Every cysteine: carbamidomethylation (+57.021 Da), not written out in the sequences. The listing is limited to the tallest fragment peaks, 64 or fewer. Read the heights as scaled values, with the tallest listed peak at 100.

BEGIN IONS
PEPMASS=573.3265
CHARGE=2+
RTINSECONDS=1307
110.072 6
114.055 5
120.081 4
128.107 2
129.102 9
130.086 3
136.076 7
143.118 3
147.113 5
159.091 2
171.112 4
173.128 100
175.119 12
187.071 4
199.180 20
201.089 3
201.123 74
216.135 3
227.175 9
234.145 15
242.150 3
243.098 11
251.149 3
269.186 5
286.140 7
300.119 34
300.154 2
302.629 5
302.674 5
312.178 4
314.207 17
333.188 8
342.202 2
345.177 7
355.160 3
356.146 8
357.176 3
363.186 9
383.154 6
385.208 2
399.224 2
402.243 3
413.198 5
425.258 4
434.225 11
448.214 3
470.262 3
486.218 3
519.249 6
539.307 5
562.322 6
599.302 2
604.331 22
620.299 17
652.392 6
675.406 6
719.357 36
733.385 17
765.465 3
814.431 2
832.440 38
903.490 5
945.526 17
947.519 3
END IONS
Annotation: y1 at 147.11; y2 at 234.15; y3 at 363.19; y4 at 434.23; y6 at 604.33; y7 at 719.36; y8 at 832.44; y9 at 945.53; b2 at 201.12; b3 at 314.21; y1-H2O at 129.10; y1-NH3 at 130.09; y2-H2O at 216.14; y3-H2O at 345.18; y8-H2O at 814.43; a2 at 173.13; int. GL-CO at 143.12; int. GL at 171.11; int. LI-CO at 199.18; int. AE at 201.09; int. LI at 227.18; int. GLA at 242.15; int. LDG at 286.14; int. ILD at 342.20; int. DGLA at 357.18; int. ILDG at 399.22
Candidate: SLILDGLAESK
Chance of being right: 0.99
Precursor error: +3.9 ppm; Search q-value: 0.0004; Protein match: peptidylprolyl isomerase (LOC100824311, I1I6Q4); Residues the ladder does not order: S1-L2, G6-L7

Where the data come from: The sample comes from Brachypodium distachyon. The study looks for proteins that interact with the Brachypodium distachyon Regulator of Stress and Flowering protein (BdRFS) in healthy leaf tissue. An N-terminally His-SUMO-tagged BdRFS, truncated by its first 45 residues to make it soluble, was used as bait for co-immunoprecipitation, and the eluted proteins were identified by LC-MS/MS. Protease used: trypsin. Spectra from Q Exactive HF, fragmentation method HCD.